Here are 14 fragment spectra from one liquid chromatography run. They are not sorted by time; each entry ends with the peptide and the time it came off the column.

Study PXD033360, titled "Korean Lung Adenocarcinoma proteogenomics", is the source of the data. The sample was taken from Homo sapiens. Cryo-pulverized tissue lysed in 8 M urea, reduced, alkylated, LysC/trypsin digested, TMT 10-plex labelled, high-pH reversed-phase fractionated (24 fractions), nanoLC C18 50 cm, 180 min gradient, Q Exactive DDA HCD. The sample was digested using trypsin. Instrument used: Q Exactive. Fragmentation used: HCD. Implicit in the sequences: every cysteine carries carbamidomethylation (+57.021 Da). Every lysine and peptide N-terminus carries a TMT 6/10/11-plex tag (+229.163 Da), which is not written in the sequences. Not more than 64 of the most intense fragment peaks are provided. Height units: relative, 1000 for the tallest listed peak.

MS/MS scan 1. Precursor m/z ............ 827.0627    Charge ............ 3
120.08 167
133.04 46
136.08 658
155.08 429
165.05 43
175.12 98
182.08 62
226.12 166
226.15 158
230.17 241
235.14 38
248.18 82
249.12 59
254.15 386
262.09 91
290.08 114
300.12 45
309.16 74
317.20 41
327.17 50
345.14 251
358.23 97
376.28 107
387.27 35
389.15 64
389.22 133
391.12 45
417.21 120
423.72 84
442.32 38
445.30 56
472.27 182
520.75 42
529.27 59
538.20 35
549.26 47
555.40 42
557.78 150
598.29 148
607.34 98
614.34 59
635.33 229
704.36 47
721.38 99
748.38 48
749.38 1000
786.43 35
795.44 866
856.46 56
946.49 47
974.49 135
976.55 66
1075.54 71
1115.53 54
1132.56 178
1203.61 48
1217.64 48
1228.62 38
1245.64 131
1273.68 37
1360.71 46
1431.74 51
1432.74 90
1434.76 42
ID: QNYNPQTGIFTCEVPGVYY
Chance of being right: 99%
Peak assignments: 120.08 -> imm F, 133.04 -> imm C(cam), 136.08 -> imm Y, 155.08 -> internal PG, 182.08 -> y1, 226.12 -> internal PQ, 230.17 -> whole tag, 249.12 -> internal FT, 254.15 -> internal VPG, 262.09 -> internal TC, 290.08 -> internal CE, 309.16 -> internal PQT-H2O, 327.17 -> internal PQT, 345.14 -> y2, 358.23 -> b1, 389.15 -> internal CEV, 417.21 -> internal PGVY, 472.27 -> b2, 538.20 -> internal FTCE, 598.29 -> y5, 607.34 -> a3, 635.33 -> b3, 721.38 -> a4, 749.38 -> b4, 946.49 -> a6, 974.49 -> b6, 1075.54 -> b7, 1115.53 -> b8-NH3, 1132.56 -> b8, 1217.64 -> a9, 1228.62 -> b9-NH3, 1245.64 -> b9
Eluted at 167.0 min

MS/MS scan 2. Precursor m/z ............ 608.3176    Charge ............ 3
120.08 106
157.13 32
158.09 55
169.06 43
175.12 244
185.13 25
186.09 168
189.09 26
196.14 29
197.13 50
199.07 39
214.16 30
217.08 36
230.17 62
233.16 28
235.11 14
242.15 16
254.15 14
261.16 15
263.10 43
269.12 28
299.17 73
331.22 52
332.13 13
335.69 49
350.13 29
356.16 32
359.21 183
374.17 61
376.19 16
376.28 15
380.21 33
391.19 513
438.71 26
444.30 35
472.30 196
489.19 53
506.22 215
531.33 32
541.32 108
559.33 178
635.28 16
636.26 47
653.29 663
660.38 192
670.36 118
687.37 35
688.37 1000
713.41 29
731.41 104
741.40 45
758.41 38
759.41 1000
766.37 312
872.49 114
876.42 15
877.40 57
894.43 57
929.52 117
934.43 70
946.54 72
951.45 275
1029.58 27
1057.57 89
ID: ELSEALGQIFDSQ[Deamidated]R
Chance of being right: 98%
Peak assignments: 120.08 -> imm F, 157.13 -> internal AL-CO, 158.09 -> y1-NH3, 175.12 -> y1, 185.13 -> internal AL, 186.09 -> internal GQ, 189.09 -> internal SE-CO, 199.07 -> internal SE-H2O, 214.16 -> internal QI-CO, 217.08 -> internal SE, 230.17 -> whole tag, 233.16 -> internal IF-CO, 235.11 -> internal FD-CO, 242.15 -> internal QI, 261.16 -> internal IF, 263.10 -> internal FD, 299.17 -> internal LGQ, 331.22 -> a1, 332.13 -> internal FDS-H2O, 350.13 -> internal FDS, 359.21 -> b1, 374.17 -> y3-NH3, 376.19 -> internal IFD, 391.19 -> y3, 438.71 -> y7-H2O(2+), 444.30 -> a2, 472.30 -> b2, 489.19 -> y4-NH3, 506.22 -> y4, 531.33 -> a3, 541.32 -> b3-H2O, 559.33 -> b3, 635.28 -> y5-H2O, 636.26 -> y5-NH3, 653.29 -> y5, 660.38 -> a4, 670.36 -> b4-H2O, 688.37 -> b4, 731.41 -> a5, 741.40 -> b5-H2O, 759.41 -> b5, 766.37 -> y6, 872.49 -> b6, 876.42 -> y7-H2O, 877.40 -> y7-NH3, 894.43 -> y7, 929.52 -> b7, 934.43 -> y8-NH3, 951.45 -> y8, 1029.58 -> a8, 1057.57 -> b8
Eluted at 166.2 min

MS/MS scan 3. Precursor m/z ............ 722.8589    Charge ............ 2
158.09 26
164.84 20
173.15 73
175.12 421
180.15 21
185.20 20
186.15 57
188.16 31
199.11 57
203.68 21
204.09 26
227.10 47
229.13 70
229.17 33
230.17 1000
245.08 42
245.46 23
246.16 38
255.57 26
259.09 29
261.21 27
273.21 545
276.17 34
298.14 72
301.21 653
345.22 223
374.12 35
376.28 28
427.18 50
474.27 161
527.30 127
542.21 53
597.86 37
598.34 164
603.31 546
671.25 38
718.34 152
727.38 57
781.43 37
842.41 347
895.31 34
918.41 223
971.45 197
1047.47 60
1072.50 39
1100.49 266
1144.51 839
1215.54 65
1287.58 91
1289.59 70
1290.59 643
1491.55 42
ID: APEAEDEEVAR
Chance of being right: 99%
Peak assignments: 158.09 -> y1-NH3, 175.12 -> y1, 199.11 -> internal PE-CO, 227.10 -> internal PE, 229.13 -> y2-NH3, 230.17 -> whole tag, 245.08 -> internal ED, 246.16 -> y2, 259.09 -> internal EE, 273.21 -> a1, 298.14 -> internal PEA, 301.21 -> b1, 345.22 -> y3, 374.12 -> internal EDE, 427.18 -> internal PEAE, 474.27 -> y4, 527.30 -> b3, 542.21 -> internal PEAED, 598.34 -> b4, 603.31 -> y5, 671.25 -> internal PEAEDE, 718.34 -> y6, 727.38 -> b5, 842.41 -> b6, 918.41 -> y8, 971.45 -> b7, 1047.47 -> y9, 1072.50 -> a8, 1100.49 -> b8, 1144.51 -> y10
Eluted at 86.0 min

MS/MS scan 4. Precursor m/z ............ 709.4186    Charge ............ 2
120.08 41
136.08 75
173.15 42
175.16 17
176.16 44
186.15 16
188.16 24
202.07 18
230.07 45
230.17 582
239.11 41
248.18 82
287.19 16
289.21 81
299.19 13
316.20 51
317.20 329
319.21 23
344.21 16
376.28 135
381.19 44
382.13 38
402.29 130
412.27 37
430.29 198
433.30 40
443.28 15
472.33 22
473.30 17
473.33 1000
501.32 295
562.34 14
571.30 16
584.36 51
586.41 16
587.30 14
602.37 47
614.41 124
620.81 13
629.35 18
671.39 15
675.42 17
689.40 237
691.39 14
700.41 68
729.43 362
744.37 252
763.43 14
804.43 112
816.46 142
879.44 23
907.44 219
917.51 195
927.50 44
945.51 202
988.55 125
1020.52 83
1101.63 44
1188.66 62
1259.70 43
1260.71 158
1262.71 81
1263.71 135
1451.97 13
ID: SIALDSEPK
Chance of being right: 99%
Peak assignments: 230.17 -> whole tag, 289.21 -> a1, 317.20 -> b1, 376.28 -> y1, 402.29 -> a2, 412.27 -> b2-H2O, 430.29 -> b2, 473.33 -> y2, 501.32 -> b3, 584.36 -> y3-H2O, 586.41 -> a4, 602.37 -> y3, 614.41 -> b4, 671.39 -> y4-H2O, 689.40 -> y4, 700.41 -> parent-H2O(2+), 729.43 -> b5, 804.43 -> y5, 816.46 -> b6, 917.51 -> y6, 927.50 -> b7-H2O, 945.51 -> b7, 988.55 -> y7, 1101.63 -> y8
Eluted at 116.8 min

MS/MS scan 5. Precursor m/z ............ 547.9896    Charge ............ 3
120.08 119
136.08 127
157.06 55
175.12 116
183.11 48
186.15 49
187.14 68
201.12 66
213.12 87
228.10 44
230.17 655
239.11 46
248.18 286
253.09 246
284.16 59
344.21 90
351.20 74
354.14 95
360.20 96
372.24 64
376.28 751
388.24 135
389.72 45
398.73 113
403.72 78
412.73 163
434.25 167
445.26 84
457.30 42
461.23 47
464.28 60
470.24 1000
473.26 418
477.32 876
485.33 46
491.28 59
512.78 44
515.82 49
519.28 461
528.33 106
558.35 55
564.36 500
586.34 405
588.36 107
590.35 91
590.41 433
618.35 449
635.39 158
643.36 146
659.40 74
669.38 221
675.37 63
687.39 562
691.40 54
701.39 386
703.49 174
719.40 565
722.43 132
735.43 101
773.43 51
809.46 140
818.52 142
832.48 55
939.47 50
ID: NELTHDIITK
Chance of being right: 99%
Peak assignments: 230.17 -> whole tag, 239.11 -> internal TH, 253.09 -> internal HD, 344.21 -> b1, 354.14 -> internal THD, 376.28 -> y1, 403.72 -> b5-H2O(2+), 412.73 -> b5(2+), 445.26 -> a2, 461.23 -> b6-H2O(2+), 470.24 -> b6(2+), 473.26 -> b2, 477.32 -> y2, 558.35 -> a3, 586.34 -> b3, 590.41 -> y3, 669.38 -> b4-H2O, 687.39 -> b4, 703.49 -> y4, 818.52 -> y5, 939.47 -> b6
Eluted at 116.9 min

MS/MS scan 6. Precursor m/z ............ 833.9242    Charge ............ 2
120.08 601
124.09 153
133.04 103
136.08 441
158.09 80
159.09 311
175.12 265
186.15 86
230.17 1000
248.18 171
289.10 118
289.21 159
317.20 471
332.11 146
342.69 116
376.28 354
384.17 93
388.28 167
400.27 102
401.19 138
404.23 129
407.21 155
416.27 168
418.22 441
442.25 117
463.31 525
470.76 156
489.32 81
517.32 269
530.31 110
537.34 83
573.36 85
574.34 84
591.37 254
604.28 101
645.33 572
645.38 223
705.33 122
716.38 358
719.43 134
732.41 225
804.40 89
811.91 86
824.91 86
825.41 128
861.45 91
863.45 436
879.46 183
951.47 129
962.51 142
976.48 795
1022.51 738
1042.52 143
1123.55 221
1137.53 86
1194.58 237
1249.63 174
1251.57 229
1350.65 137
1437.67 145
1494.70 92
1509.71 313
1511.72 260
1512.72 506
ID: SVNDAFVTGEWGR
Chance of being right: 99%
Peak assignments: 120.08 -> imm F, 158.09 -> y1-NH3, 159.09 -> imm W, 175.12 -> y1, 230.17 -> whole tag, 289.21 -> a1, 317.20 -> b1, 388.28 -> a2, 401.19 -> y3-NH3, 416.27 -> b2, 418.22 -> y3, 530.31 -> b3, 604.28 -> y5, 645.33 -> b4, 705.33 -> y6, 716.38 -> b5, 804.40 -> y7, 824.91 -> parent-H2O(2+), 825.41 -> parent-NH3(2+), 863.45 -> b6, 951.47 -> y8, 962.51 -> b7, 1022.51 -> y9, 1137.53 -> y10, 1249.63 -> b10, 1251.57 -> y11, 1350.65 -> y12
Eluted at 144.3 min

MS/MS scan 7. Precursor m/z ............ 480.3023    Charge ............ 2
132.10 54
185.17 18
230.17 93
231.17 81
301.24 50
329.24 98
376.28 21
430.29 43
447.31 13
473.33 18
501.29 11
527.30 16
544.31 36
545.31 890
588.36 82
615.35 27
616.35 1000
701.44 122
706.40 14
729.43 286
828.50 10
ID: VTDAIVL
Chance of being right: 99%
Peak assignments: 132.10 -> y1, 230.17 -> whole tag, 231.17 -> y2, 301.24 -> a1, 329.24 -> b1, 430.29 -> b2, 527.30 -> b3-H2O, 545.31 -> b3, 588.36 -> a4, 616.35 -> b4, 701.44 -> a5, 729.43 -> b5, 828.50 -> b6
Eluted at 160.4 min

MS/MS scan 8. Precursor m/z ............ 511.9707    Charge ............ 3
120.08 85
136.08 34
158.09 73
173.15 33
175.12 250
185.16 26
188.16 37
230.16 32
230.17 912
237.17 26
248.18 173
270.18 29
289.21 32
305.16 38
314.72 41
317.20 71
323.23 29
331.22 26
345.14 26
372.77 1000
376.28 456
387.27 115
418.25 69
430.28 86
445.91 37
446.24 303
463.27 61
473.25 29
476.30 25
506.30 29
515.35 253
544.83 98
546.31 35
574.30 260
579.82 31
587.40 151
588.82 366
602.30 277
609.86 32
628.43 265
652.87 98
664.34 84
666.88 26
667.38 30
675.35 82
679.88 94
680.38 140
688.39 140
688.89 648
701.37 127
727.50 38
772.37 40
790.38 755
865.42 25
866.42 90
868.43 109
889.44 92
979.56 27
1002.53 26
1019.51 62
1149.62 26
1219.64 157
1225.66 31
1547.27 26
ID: SEQTDVLRK
Chance of being right: 99%
Peak assignments: 230.17 -> whole tag, 289.21 -> a1, 314.72 -> y3-NH3(2+), 317.20 -> b1, 323.23 -> y3(2+), 345.14 -> internal QTD, 372.77 -> y4(2+), 376.28 -> y1, 418.25 -> a2, 430.28 -> y5(2+), 446.24 -> b2, 506.30 -> parent-NH3(3+), 515.35 -> y2-NH3, 544.83 -> y7(2+), 546.31 -> a3, 574.30 -> b3, 579.82 -> b8(2+), 628.43 -> y3-NH3, 675.35 -> b4, 727.50 -> y4-NH3, 772.37 -> b5-H2O, 790.38 -> b5, 889.44 -> b6, 1002.53 -> b7
Eluted at 92.7 min

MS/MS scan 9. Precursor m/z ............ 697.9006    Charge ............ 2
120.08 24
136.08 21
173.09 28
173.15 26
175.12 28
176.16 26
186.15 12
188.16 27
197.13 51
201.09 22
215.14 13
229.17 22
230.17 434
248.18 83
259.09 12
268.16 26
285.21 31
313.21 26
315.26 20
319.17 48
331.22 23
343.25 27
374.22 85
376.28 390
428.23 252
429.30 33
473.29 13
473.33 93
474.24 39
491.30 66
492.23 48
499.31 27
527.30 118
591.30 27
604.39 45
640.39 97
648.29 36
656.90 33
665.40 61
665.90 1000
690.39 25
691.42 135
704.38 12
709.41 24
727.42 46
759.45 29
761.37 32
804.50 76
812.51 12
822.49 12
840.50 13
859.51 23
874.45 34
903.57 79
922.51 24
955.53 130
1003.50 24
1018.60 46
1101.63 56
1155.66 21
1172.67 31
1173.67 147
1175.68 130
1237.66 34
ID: M[Oxidation]DVISIDK
Chance of being right: 99%
Peak assignments: 230.17 -> whole tag, 376.28 -> y1, 428.23 -> b2-CH4SO, 473.29 -> y2-H2O, 491.30 -> y2, 492.23 -> b2, 527.30 -> b3-CH4SO, 591.30 -> b3, 604.39 -> y3, 640.39 -> b4-CH4SO, 665.90 -> parent-CH4SO(2+), 691.42 -> y4, 704.38 -> b4, 727.42 -> b5-CH4SO, 804.50 -> y5, 840.50 -> b6-CH4SO, 903.57 -> y6, 955.53 -> b7-CH4SO, 1018.60 -> y7
Eluted at 126.5 min

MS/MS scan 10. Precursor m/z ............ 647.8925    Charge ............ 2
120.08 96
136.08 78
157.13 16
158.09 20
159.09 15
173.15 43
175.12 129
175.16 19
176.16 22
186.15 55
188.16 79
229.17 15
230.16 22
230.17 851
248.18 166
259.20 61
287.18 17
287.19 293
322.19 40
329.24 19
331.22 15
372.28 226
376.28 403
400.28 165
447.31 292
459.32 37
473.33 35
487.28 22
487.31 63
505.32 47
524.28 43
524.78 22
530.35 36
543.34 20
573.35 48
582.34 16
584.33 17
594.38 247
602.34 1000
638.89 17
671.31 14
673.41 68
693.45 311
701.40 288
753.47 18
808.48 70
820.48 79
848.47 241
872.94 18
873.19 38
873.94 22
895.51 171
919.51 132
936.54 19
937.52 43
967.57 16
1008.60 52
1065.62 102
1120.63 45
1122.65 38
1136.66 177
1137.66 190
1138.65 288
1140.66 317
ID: GISDVFAK
Chance of being right: 99%
Peak assignments: 120.08 -> imm F, 230.17 -> whole tag, 259.20 -> a1, 287.19 -> b1, 372.28 -> a2, 376.28 -> y1, 400.28 -> b2, 447.31 -> y2, 459.32 -> a3, 487.31 -> b3, 584.33 -> b4-H2O, 594.38 -> y3, 602.34 -> b4, 638.89 -> parent-H2O(2+), 673.41 -> a5, 693.45 -> y4, 701.40 -> b5, 808.48 -> y5, 820.48 -> a6, 848.47 -> b6, 895.51 -> y6, 919.51 -> b7, 1008.60 -> y7
Eluted at 141.1 min

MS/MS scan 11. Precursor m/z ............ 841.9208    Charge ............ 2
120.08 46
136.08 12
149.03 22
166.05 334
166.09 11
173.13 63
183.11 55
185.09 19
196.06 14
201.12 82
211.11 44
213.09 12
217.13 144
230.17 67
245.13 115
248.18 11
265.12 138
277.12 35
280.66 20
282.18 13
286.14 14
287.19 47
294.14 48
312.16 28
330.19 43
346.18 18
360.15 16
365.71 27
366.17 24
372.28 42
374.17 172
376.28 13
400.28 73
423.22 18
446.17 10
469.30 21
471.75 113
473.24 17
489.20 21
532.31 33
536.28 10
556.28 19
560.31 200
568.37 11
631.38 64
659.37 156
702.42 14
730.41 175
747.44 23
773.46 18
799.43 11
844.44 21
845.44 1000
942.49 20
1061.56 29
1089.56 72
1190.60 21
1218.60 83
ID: GICVADPFEVTVM[Oxidation]
Chance of being right: 99%
Peak assignments: 120.08 -> imm F, 166.05 -> y1, 185.09 -> internal DP-CO, 201.12 -> y2-CH4SO, 213.09 -> internal DP, 217.13 -> internal PF-CO, 230.17 -> whole tag, 245.13 -> internal PF, 265.12 -> y2, 277.12 -> internal FE, 286.14 -> internal VAD, 287.19 -> b1, 360.15 -> internal DPF, 366.17 -> y3, 372.28 -> a2, 374.17 -> internal PFE, 400.28 -> b2, 446.17 -> internal CVAD, 473.24 -> internal PFEV, 489.20 -> internal DPFE, 532.31 -> a3, 560.31 -> b3, 631.38 -> a4, 659.37 -> b4, 702.42 -> a5, 730.41 -> b5, 845.44 -> b6, 942.49 -> b7, 1061.56 -> a8, 1089.56 -> b8, 1190.60 -> a9, 1218.60 -> b9
Eluted at 169.3 min

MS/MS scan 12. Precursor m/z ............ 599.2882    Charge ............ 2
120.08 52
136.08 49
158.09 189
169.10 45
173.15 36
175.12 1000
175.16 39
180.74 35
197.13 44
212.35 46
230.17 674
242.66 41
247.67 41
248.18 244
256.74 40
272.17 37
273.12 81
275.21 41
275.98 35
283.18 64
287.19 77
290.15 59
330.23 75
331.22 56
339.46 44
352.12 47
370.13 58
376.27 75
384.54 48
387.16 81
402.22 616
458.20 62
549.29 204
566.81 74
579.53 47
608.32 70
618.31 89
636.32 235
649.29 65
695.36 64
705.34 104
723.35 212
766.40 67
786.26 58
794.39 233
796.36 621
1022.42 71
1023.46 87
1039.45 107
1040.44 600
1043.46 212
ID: GDFSSANN[Deamidated]R
Chance of being right: 99%
Peak assignments: 120.08 -> imm F, 158.09 -> y1-NH3, 175.12 -> y1, 230.17 -> whole tag, 273.12 -> y2-NH3, 287.19 -> b1, 290.15 -> y2, 387.16 -> y3-NH3, 402.22 -> b2, 458.20 -> y4-NH3, 549.29 -> b3, 608.32 -> a4, 618.31 -> b4-H2O, 636.32 -> b4, 649.29 -> y6, 695.36 -> a5, 705.34 -> b5-H2O, 723.35 -> b5, 766.40 -> a6, 794.39 -> b6, 796.36 -> y7, 1023.46 -> b8
Eluted at 78.7 min

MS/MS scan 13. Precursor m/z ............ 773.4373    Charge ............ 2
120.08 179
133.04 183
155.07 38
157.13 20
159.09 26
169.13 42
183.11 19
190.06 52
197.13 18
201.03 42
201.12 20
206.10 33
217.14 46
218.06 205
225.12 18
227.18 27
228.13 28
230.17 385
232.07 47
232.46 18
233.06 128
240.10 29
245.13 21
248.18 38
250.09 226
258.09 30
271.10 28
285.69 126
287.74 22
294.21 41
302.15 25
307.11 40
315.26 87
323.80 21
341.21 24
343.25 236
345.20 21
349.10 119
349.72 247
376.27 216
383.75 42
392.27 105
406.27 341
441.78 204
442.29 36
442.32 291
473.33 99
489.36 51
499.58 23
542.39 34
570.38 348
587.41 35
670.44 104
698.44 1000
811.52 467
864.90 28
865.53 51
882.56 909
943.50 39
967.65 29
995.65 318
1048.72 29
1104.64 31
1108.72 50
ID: IVQQIAILMGCA
Chance of being right: 99%
Peak assignments: 133.04 -> imm C(cam), 190.06 -> internal GC-CO, 217.14 -> internal LM-CO, 218.06 -> internal GC, 227.18 -> internal IL, 228.13 -> internal VQ, 230.17 -> whole tag, 232.07 -> y2-H2O, 245.13 -> internal LM, 250.09 -> y2, 302.15 -> internal LMG, 307.11 -> y3, 315.26 -> a1, 343.25 -> b1, 349.10 -> internal MGC, 442.32 -> b2, 542.39 -> a3, 570.38 -> b3, 670.44 -> a4, 698.44 -> b4, 811.52 -> b5, 865.53 -> b6-NH3, 882.56 -> b6, 967.65 -> a7, 995.65 -> b7, 1108.72 -> b8
Eluted at 176.4 min

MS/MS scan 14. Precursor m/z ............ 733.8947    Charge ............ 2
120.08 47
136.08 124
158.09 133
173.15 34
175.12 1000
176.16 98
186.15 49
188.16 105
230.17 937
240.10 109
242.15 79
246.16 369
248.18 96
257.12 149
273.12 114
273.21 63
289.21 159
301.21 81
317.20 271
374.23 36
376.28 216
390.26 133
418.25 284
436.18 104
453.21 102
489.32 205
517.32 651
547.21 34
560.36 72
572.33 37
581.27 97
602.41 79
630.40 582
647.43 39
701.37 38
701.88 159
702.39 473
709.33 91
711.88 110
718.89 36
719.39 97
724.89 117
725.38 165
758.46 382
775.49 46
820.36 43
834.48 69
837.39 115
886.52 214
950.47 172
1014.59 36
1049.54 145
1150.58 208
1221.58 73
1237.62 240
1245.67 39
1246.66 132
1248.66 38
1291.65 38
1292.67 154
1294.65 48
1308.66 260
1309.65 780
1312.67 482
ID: STVLQQQYN[Deamidated]R
Chance of being right: 99%
Peak assignments: 136.08 -> imm Y, 158.09 -> y1-NH3, 175.12 -> y1, 230.17 -> whole tag, 242.15 -> internal LQ, 257.12 -> internal QQ, 273.12 -> y2-NH3, 289.21 -> a1, 317.20 -> b1, 390.26 -> a2, 418.25 -> b2, 436.18 -> y3-NH3, 453.21 -> y3, 489.32 -> a3, 517.32 -> b3, 581.27 -> y4, 602.41 -> a4, 630.40 -> b4, 709.33 -> y5, 724.89 -> parent-H2O(2+), 725.38 -> parent-NH3(2+), 758.46 -> b5, 820.36 -> y6-NH3, 837.39 -> y6, 886.52 -> b6, 950.47 -> y7, 1014.59 -> b7, 1049.54 -> y8, 1150.58 -> y9, 1292.67 -> b9
Eluted at 99.7 min